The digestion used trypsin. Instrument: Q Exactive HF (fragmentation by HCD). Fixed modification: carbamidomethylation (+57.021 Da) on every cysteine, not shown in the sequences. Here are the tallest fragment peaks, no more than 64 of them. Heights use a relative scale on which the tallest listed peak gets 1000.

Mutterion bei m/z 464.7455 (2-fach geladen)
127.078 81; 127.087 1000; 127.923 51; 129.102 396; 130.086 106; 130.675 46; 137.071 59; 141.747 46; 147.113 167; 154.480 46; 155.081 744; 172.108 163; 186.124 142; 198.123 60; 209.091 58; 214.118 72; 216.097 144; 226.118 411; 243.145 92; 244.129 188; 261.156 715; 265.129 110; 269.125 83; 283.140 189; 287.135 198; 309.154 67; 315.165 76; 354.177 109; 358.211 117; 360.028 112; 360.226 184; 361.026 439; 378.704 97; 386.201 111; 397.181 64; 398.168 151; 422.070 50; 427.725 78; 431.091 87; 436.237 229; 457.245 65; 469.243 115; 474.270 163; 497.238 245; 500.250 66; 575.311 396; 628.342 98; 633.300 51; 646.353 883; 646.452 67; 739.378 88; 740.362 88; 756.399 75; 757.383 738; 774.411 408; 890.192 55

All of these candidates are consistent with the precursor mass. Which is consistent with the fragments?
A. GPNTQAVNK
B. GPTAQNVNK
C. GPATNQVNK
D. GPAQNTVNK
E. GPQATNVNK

E, which is GPQATNVNK.

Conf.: very high
Matched peaks:
127.09  a2
129.10  y1-H2O
130.09  y1-NH3
137.07  b2-H2O
147.11  y1
155.08  b2
186.12  int(NV-CO)
198.12  int(PQ-CO)
214.12  int(NV)
216.10  int(TN)
226.12  int(PQ)
243.15  y2-H2O
244.13  y2-NH3
261.16  y2
265.13  b3-H2O
269.13  int(ATN-H2O)
283.14  b3
287.14  int(ATN)
315.17  y6-NH3^2
354.18  b4
360.23  y3
378.70  y7-H2O^2
386.20  int(ATNV)
427.73  y8-NH3^2
436.24  y8^2
457.25  y4-NH3
474.27  y4
575.31  y5
628.34  y6-H2O
646.35  y6
756.40  y7-H2O
757.38  y7-NH3
774.41  y7